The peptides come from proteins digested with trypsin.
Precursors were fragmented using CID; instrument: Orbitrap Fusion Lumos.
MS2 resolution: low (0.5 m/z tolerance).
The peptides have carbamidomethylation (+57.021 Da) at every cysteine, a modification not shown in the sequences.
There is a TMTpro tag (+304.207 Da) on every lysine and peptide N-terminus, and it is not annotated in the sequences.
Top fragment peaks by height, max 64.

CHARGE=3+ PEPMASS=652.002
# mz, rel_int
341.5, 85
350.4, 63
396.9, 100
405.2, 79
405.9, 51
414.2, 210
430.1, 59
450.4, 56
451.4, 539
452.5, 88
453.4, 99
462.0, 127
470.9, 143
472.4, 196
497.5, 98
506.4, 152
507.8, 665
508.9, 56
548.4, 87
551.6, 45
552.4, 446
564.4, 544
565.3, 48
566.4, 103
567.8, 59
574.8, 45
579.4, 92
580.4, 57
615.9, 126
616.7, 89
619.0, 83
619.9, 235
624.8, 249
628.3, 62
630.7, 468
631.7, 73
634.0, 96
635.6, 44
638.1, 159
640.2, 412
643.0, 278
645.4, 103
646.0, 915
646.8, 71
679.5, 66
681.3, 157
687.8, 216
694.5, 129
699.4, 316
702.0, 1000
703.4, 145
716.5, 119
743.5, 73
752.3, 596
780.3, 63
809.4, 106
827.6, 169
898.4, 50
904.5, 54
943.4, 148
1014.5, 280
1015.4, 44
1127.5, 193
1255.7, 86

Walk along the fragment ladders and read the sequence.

Neutral mass 1952.984 Da (precursor m/z 652.002, 3+).

y series | from C-terminus | start H2O + H+ (19.018):
y1 451.4: +432.4 = K(+304.21)
y2 552.4: +101.0 = T
y3 699.4: +147.0 = maybe F, or M(+15.99)
y4 827.6: +128.2 = Q
Gap between the last y ion and the whole peptide (MH+): 1126.4 = a stretch of undetermined residues

We read the b series from the N-terminus, starting from a proton (1.007):
b 780.3: +779.3 = a stretch of undetermined residues
b 943.4: +163.1 = Y
b 1014.5: +71.1 = A
b 1127.5: +113.0 = L/I
b 1255.7: +128.2 = Q
The last b ion falls 680.3 short of MH+ minus water, which corresponds to a stretch of undetermined residues

Sequence with mass gaps: [gap 779.3]YALQ[gap 147.0]TK. L is written for L/I.

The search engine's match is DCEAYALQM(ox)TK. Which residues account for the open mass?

779.3: (tmtpro)-DC(cam)EA, 779.344 by calculation
147.0: M(ox), 147.035 by calculation
Its calculated mass is 1952.983 Da, and the precursor gives 1952.984.

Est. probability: 0.99
Assigned peaks: 702.0 -> b9++; 646.0 -> precursor-H2O+++; 507.8 -> b6++; 752.3 -> b10++; 564.4 -> b7++; 451.4 -> y1; 552.4 -> y2; 699.4 -> y3; 1014.5 -> b6; 687.8 -> y9++; 414.2 -> y4++; 472.4 -> b5++; 1127.5 -> b7; 827.6 -> y4; 681.3 -> a3 or y3-H2O; 506.4 -> y6++; 943.4 -> b5; 470.9 -> y5++; 462.0 -> y5-H2O++; 497.5 -> y6-H2O++; 452.5 -> y1 isotope; 1255.7 -> b8; 743.5 -> b10-H2O++; 780.3 -> b4; 350.4 -> y3++; 628.3 -> b8++; 1015.4 -> b6 isotope